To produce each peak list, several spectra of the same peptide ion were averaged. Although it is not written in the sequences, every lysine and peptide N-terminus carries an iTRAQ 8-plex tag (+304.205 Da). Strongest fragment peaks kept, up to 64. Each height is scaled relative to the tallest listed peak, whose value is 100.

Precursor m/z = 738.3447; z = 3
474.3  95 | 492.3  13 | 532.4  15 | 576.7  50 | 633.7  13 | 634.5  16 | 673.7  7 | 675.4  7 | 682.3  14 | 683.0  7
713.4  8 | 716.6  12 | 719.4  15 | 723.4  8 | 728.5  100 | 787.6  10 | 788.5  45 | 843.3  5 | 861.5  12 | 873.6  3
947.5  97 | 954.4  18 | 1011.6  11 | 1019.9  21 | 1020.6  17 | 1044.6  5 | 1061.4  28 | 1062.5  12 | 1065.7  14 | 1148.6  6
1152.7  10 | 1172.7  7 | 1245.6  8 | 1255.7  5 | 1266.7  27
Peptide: NINAAYNSNPNDEDAMR (prob. 0.90)
Molecular formula: C83[13C]7H141N28[15N]O34S
Calculated mass: 2212.0122 Da
Intensity explained: 70%
Backbone bonds with an ion: 9 of 16
Taxon: Arabidopsis thaliana
Residues the ladder does not order: N1-I2, N3-A5, Y6-N7, N11-E13, D14-A15
Peak identities: y8^2 474.3, y4 492.3, b2 532.4, b8^2 576.7, b9^2 633.7, b10^2 682.3, y12^2 713.4, y6-NH3 719.4, b5 788.5, b13^2 861.5, y8 947.5, b15^2 954.4, b16^2 1019.9, y9 1061.4, y9 iso1 1062.5, b7 1065.7, y10 1148.6, b8 1152.7, y11-NH3 1245.6, b9 1266.7

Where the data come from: The sample is from Arabidopsis thaliana. Fragmentation by CID. Fragments were measured at unit resolution, so match them within 0.5 m/z.